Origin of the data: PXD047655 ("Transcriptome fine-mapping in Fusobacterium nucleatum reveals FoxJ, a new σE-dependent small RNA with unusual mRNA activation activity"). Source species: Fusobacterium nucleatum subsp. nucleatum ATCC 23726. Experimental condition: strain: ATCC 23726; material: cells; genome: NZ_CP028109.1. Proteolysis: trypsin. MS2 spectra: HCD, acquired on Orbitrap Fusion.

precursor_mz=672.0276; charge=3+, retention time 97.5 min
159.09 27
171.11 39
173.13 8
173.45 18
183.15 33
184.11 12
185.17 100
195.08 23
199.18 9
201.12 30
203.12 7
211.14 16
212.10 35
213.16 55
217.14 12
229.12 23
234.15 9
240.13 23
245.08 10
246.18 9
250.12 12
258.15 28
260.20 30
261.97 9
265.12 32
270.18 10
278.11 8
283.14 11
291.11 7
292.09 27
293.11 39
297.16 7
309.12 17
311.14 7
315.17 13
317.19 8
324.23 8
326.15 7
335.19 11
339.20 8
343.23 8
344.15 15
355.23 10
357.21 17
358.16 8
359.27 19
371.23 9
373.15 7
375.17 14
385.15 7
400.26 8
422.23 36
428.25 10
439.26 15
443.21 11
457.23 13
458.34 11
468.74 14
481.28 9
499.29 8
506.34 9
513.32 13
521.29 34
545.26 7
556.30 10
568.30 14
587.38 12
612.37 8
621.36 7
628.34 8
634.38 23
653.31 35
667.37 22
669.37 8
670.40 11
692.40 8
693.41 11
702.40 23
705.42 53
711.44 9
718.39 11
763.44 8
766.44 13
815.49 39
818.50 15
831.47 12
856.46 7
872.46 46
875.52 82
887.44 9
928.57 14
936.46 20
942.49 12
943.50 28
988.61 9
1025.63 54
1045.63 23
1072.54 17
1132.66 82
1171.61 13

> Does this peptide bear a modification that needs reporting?
No, none.

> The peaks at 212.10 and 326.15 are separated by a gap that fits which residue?
The residue matching the gap of 114.05 is asparagine (N), residue mass 114.04.

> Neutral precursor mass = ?
Neutral mass: 2013.061 Da; formula: (m/z − 1.00728) × 3.

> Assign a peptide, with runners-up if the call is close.
NPNYWGEKPILDEVVIK, 0.99

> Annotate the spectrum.
Imm-W 159.09 | a2 184.11 | b2-NH3 195.08 | b2 212.10 | y2 260.20 | b3-NH3 309.12 | b3 326.15 | y3 359.27 | y4 458.34 | y9++ 513.32 | y5 587.38 | y12++ 670.40 | y6 702.40 | y13++ 763.44 | y7 815.49 | y8 928.57 | y9 1025.63
Probable co-eluting peptide: VLSGLGIAIVSTSK, 2+, precursor 672.91. Ions: b2 213.16 | y2 234.15 | y3 335.19 | b4 357.21 | y4 422.23 | y5 521.29 | y6 634.38 | y7 705.42 | b8 711.44 | y8 818.50 | y9 875.52 | y10 988.61 | y11 1045.63 | y12 1132.66